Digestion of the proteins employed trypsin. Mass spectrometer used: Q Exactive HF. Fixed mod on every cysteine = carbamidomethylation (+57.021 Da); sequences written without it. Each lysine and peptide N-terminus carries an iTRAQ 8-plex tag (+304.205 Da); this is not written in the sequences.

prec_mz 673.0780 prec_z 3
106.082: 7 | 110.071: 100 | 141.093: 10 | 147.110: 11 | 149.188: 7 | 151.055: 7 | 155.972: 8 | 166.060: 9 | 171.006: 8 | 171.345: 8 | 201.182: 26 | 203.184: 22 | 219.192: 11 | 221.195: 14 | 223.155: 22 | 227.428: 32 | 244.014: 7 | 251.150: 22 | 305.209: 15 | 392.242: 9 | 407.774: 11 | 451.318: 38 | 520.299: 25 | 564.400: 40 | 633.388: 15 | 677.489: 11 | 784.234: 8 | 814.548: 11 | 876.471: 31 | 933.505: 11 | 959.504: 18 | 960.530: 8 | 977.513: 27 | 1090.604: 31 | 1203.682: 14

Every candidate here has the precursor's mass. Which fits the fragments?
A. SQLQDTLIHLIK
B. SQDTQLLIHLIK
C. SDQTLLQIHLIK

A, peptide SQLQDTLIHLIK. Matched b and y ion counts: 12 for A, 10 for B and 8 for C.

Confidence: 0.99
Peak labels: 110.071 = imm H, 223.155 = internal IH-CO, 251.150 = internal IH, 305.209 = whole tag, 392.242 = b1, 407.774 = y4^2, 451.318 = y1, 520.299 = b2, 564.400 = y2, 633.388 = b3, 677.489 = y3, 814.548 = y4, 876.471 = b5, 959.504 = b6-H2O, 977.513 = b6, 1090.604 = b7, 1203.682 = b8